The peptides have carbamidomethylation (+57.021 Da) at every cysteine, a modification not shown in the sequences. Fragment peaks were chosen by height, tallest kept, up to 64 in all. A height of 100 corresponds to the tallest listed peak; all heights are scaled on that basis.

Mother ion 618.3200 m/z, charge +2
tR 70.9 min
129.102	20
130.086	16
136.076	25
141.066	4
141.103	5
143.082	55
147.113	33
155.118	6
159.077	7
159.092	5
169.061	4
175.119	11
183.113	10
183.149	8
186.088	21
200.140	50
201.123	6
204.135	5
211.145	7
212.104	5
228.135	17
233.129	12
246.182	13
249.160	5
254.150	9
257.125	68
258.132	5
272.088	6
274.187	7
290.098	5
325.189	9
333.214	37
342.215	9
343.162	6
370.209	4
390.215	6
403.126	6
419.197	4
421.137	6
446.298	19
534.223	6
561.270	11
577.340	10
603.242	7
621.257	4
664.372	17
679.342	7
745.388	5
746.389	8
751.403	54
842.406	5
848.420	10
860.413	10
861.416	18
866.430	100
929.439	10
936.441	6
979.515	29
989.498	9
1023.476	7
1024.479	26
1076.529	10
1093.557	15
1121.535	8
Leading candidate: AANLDSSMLSVK (almost certain)
Calculated monoisotopic mass: 1234.6227 Da
Precursor error: +2.2 ppm
Explained intensity: 69%
Cleavages seen: 10 of 11
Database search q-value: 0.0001
Protein's organism: Bombyx mori
Observed mass: 1234.625 Da
Order not shown by the fragments: none
What each peak is:
mz,ion
866.430,y_8
257.125,b_3
143.082,b_2
751.403,y_7
200.140,int NL-CO
333.214,y_3
147.113,y_1
979.515,y_9
186.088,int AN
129.102,y_1-H2O
446.298,y_4
664.372,y_6
228.135,int NL
130.086,y_1-NH3
1093.557,y_10
246.182,y_2
577.340,y_5
183.113,int LS-H2O
848.420,y_8-H2O
1076.529,y_10-NH3
342.215,a_4
343.162,int NLD
201.123,int LS
272.088,int DSS-H2O
421.137,int DSSM
290.098,int DSS
419.197,int SSML
370.209,b_4

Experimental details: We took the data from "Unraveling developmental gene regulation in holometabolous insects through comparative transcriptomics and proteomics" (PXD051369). The biological material was derived from Bombyx mori. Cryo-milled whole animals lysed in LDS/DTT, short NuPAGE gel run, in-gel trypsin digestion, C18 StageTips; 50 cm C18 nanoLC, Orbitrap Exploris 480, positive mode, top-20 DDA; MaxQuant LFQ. Sample conditions: material: whole animal; time: egg, freshly laid (white); stage: egg. Enzymatic digestion was performed using trypsin. Peptides were fragmented with HCD and the spectra were recorded on Orbitrap Exploris 480.